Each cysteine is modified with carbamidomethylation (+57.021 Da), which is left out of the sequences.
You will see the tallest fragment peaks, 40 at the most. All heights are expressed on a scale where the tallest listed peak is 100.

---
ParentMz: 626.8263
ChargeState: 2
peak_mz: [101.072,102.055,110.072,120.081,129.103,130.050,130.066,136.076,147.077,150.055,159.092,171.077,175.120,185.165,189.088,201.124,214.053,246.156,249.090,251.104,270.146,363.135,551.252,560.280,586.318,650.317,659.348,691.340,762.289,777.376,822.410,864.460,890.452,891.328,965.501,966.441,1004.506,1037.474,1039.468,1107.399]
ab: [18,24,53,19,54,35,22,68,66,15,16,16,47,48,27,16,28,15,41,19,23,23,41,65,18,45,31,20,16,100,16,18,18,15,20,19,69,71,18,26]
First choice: STVTTLVGEM[Oxidation]AK (90%)
Mods: oxidation on M10; Chemical formula: C52H93N13O20S; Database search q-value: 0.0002; Precursor neutral mass: 1251.638 Da; Order taken from the database: S1-T2, T5-L6, G8-K12
Identified fragments: y5 551.252, y6 650.317, y8 864.460, y9 965.501, b2 189.088, y1-H2O 129.103, y2-NH3 201.124, b2-H2O 171.077, b3-H2O 270.146, immonium E 102.055

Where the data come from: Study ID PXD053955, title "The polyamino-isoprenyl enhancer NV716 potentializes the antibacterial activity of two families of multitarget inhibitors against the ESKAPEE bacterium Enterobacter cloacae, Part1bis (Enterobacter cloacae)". Species: Enterobacter cloacae. Conditions of this sample: strain: ATCC 23355; material: cell lysate; extract: streptavidin enrichment of click-labelled proteins. Protease for the digest: trypsin. Measurements were performed with Q Exactive Plus as the instrument. The software merged each recognised isotope cluster into one peak at charge 1.